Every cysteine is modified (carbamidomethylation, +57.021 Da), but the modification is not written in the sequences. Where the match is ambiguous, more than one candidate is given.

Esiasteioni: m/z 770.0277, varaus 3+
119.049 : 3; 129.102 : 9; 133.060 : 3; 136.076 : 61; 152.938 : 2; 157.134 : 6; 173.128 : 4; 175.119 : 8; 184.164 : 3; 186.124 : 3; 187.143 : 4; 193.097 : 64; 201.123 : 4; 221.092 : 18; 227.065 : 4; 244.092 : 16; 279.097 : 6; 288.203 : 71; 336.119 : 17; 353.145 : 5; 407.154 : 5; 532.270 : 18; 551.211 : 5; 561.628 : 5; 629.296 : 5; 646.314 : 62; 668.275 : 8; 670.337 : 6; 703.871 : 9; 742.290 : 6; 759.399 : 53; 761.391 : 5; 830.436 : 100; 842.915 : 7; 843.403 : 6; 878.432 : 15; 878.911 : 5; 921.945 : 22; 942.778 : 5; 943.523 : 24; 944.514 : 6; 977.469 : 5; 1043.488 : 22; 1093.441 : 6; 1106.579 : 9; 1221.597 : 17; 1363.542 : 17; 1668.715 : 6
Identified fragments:
ion	m/z
y1 +R	175.119
y2 +L	288.203
y4 +ED	532.270
y5 +N	646.314
y6 +L	759.399
y7 +A	830.436
y8 +I	943.523
y9 +Y	1106.579
y10 +D	1221.597
y12^2 +GK	703.871
y13^2 +D	761.391
y14^2 +Y	842.915
y15^2 +A	878.432
y5-17	629.296
internal GK	186.124
internal NE	244.092
internal YD	279.097
internal YDG	336.119
internal AYDG	407.154
imm Y	136.076
Putative peptide: YNQFAYDGKDYIALNEDLR 0.90
Calculated monoisotopic mass: 2307.0808 Da
Precursor error: -8.4 ppm
Bonds covered: 13 of 18
Observed mass: 2307.061 Da
Order taken from the database: Y1-F4, G8-K9, E16-D17

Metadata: Derived from Homo sapiens. Dissociation method: HCD.